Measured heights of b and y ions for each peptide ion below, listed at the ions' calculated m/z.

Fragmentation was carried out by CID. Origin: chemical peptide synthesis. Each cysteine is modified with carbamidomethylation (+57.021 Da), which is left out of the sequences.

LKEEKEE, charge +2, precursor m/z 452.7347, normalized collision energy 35
(148.060,3) y(1); (242.186,23) b(2); (277.103,3) y(2); (314.687,2) b(5) 2+; (371.229,16) b(3);
(379.208,17) b(6) 2+; (396.193,31) y(6) 2+; (405.198,11) y(3); (500.271,5) b(4); (534.241,16) y(4);
(628.366,5) b(5); (663.283,100) y(5); (757.409,3) b(6); (791.378,7) y(6)

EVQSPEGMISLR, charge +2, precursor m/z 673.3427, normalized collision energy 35
(229.118,3) b(2); (288.203,4) y(2); (338.694,20) y(6) 2+; (357.177,13) b(3); (375.235,36) y(3);
(403.215,3) y(7) 2+; (444.209,10) b(4); (451.742,13) y(8) 2+; (488.319,28) y(4); (495.258,7) y(9) 2+;
(541.262,4) b(5); (559.287,39) y(10) 2+; (608.821,2) y(11) 2+; (619.360,6) y(5); (727.326,2) b(7);
(805.424,4) y(7); (858.366,7) b(8); (902.476,100) y(8); (971.450,10) b(9); (989.508,48) y(9);
(1058.482,2) b(10); (1117.567,8) y(10); (1171.566,4) b(11)

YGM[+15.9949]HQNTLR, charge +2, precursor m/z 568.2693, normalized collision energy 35
(175.119,10) y(1); (221.092,3) b(2); (288.203,8) y(2); (316.180,2) y(5) 2+; (368.127,12) b(3);
(384.709,39) y(6) 2+; (389.251,14) y(3); (458.227,100) y(7) 2+; (486.738,66) y(8) 2+; (503.294,39) y(4);
(505.186,23) b(4); (631.352,64) y(5); (633.245,20) b(5); (747.288,10) b(6); (768.411,80) y(6);
(848.336,6) b(7); (915.447,6) y(7); (961.420,20) b(8); (972.468,5) y(8)

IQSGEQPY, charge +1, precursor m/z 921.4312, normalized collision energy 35
(279.134,5) y(2); (407.193,6) y(3); (515.246,20) b(5); (593.257,2) y(5); (643.305,100) b(6);
(680.289,32) y(6); (740.357,6) b(7); (808.347,2) y(7)

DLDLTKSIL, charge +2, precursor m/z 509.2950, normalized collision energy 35
(229.118,25) b(2); (245.186,4) y(2); (332.218,3) y(3); (344.145,29) b(3); (387.206,3) b(7) 2+;
(395.239,1) y(7) 2+; (443.748,11) b(8) 2+; (451.781,3) y(8) 2+; (457.229,22) b(4); (460.313,16) y(4);
(558.277,16) b(5); (561.361,45) y(5); (674.445,22) y(6); (686.372,6) b(6); (773.404,24) b(7);
(789.472,69) y(7); (886.488,100) b(8)

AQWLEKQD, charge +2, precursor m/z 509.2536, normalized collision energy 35
(200.103,43) b(2); (262.103,8) y(2); (378.706,2) b(6) 2+; (386.182,30) b(3); (390.198,22) y(3);
(409.706,8) y(6) 2+; (442.735,52) b(7) 2+; (473.735,6) y(7) 2+; (499.266,20) b(4); (519.241,21) y(4);
(628.309,21) b(5); (632.325,40) y(5); (756.404,16) b(6); (818.404,100) y(6); (884.462,7) b(7)